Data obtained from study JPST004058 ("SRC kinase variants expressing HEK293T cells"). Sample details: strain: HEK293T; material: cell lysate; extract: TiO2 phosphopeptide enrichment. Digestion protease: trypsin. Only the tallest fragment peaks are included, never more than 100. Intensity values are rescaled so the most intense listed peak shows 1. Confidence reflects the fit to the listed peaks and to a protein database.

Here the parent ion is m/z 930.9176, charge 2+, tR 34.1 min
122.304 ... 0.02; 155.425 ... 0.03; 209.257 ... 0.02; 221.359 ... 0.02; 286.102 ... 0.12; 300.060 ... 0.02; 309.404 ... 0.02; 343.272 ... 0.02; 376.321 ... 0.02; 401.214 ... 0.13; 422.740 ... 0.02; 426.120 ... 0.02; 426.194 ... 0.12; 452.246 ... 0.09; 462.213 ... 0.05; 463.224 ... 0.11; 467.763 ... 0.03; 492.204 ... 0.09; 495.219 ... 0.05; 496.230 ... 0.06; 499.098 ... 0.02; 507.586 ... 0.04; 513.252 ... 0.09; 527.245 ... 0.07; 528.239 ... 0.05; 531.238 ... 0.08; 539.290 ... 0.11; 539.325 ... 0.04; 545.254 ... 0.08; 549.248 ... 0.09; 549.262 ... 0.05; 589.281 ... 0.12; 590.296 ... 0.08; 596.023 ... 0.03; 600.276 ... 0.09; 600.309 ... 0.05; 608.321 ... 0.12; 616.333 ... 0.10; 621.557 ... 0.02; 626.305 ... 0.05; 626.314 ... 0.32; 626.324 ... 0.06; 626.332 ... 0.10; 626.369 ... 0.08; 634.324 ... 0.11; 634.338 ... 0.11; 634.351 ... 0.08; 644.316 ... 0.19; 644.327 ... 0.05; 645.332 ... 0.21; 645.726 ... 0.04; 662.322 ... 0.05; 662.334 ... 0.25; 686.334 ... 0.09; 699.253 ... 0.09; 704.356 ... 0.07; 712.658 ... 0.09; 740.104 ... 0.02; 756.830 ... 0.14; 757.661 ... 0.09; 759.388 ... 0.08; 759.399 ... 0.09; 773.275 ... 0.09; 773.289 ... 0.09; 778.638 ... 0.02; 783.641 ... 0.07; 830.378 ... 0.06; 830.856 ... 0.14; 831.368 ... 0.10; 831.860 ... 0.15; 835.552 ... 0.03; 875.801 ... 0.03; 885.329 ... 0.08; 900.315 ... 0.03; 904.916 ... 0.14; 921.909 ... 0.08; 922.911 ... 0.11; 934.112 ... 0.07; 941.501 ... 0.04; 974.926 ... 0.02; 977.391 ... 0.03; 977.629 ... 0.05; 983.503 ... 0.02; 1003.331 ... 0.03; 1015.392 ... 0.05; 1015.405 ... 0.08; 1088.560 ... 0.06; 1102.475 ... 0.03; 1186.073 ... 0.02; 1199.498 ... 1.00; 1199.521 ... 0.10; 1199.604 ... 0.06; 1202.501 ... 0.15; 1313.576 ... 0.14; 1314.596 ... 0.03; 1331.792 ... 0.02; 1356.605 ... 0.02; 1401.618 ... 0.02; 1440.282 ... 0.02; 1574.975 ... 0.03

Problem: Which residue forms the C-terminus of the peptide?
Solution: R = arginine.

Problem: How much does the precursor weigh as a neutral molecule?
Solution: Mass (neutral) 1859.821 Da, computed as (m/z − 1.00728) × 2.

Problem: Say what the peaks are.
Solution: y3 = 401.214 | y5 = 773.289 | y7 = 1015.405 | y9 = 1199.498 | y14(2+) = 830.856 | b5 = 462.213 | b6 = 549.248 | b7 = 662.334 | b8 = 759.388 | b11 = 1088.560 | b6-H2O = 531.238 | b7-H2O = 644.327 | b10-H2O = 941.501 | a7 = 634.338 | precursor-H2O(2+) = 921.909

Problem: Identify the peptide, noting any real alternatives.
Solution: TVSSSSLPSLEEY(+79.97)EPR [99%]

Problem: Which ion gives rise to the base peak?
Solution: m/z 1199.498 corresponds to y9, i.e. the last 9 residues (PSLEEYEPR), charge 1+.

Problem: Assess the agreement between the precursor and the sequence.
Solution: Compared with the calculated m/z (930.9168), the error amounts to +0.9 ppm.

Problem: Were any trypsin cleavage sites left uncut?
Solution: Zero.